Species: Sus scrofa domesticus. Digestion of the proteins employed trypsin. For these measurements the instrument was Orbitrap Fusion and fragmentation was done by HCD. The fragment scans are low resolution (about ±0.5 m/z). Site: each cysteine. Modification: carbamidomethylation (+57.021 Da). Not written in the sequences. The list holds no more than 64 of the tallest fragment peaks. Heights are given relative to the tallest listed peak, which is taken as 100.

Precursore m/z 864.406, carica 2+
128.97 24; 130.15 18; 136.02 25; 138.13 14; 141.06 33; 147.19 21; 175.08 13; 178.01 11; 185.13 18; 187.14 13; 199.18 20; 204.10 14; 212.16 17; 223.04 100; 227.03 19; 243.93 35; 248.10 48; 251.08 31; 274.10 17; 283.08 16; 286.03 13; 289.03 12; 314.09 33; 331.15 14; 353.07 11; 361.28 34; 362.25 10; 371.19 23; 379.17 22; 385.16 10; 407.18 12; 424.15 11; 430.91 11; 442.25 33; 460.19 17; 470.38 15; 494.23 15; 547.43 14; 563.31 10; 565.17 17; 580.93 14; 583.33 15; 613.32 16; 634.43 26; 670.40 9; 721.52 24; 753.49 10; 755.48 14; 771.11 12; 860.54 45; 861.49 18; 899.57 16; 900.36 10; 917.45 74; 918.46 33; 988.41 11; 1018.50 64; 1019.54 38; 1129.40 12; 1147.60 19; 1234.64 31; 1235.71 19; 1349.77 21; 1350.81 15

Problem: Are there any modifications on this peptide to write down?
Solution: No, none.

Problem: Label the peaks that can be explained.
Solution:
128.97  y1-H2O
136.02  immonium Y
147.19  y1
223.04  a2
248.10  y2
251.08  b2
361.28  y3
379.17  b3
430.91  y8²⁺
460.19  y4
494.23  b4
547.43  y5
563.31  b5-H2O
634.43  y6
860.54  y8
861.49  y8 iso1
899.57  y9-H2O
917.45  y9
918.46  y9 iso1
1018.50  y10
1019.54  y10 iso1
1147.60  y11
1234.64  y12
1235.71  y12 iso1
1349.77  y13
1350.81  y13 iso1

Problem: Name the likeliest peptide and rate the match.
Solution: {"SYQDSETGPESSVITK": 0.99}

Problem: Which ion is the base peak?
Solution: m/z 223.04 represents a2, namely the first 2 residues (SY), charge 1+, minus CO.